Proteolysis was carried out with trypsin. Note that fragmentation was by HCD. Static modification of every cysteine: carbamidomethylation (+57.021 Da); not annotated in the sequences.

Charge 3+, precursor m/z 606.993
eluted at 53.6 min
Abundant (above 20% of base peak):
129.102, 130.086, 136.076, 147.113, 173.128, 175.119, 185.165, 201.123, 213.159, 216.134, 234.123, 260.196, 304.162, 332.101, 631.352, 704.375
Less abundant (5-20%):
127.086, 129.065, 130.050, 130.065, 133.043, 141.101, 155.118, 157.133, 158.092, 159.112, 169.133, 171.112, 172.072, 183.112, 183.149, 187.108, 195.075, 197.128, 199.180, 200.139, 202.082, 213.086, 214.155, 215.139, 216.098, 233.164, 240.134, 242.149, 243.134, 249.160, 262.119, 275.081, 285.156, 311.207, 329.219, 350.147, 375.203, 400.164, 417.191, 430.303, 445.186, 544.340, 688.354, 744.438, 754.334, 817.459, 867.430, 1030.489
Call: SKIETELSNICNGILK [secure, 99%]
Elemental formula: C77H135N21O27S
Calculated monoisotopic mass: 1817.9557 Da
Intensity explained: 27%
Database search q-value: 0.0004
Observed mass: 1817.957 Da
Residues whose order the peaks leave open: S1-K2, E4-E6, L7-N9, G13-I14
Fragment ions:
* 129.102 = y1-H2O
* 130.086 = y1-NH3
* 133.043 = Imm-C(cam)
* 147.113 = y1
* 216.134 = b2
* 260.196 = y2
* 311.207 = b3-H2O
* 329.219 = b3
* 430.303 = y4
* 544.340 = y5
* 688.354 = b6
* 704.375 = y6
* 817.459 = y7